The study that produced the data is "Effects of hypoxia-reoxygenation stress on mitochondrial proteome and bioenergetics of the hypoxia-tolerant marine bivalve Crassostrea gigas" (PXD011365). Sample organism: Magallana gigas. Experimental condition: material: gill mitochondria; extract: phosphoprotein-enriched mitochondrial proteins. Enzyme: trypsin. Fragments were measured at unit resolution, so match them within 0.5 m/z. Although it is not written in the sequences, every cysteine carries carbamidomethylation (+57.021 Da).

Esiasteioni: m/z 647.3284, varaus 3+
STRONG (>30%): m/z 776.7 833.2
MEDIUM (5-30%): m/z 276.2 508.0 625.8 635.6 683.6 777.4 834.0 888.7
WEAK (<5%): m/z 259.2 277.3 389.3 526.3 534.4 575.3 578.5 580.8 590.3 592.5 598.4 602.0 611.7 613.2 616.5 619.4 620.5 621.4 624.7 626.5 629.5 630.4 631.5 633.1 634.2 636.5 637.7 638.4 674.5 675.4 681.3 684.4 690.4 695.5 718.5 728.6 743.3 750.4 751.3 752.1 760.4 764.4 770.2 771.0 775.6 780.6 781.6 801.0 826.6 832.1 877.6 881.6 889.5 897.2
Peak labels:
y10^2+	602.0
y11^2+	683.6
y12^2+	776.7
y13^2+	833.2
y14^2+	897.2
b2	276.2
b3	389.3
b4	575.3
Proposed peptides:
* FQLWYTIDRPTEGWK (prob. 0.99)
Modified residues: none | Theoretical neutral mass: 1938.9628 Da | Error: +0.3 ppm | Share of listed intensity explained: 52% | Measured neutral mass: 1938.963 Da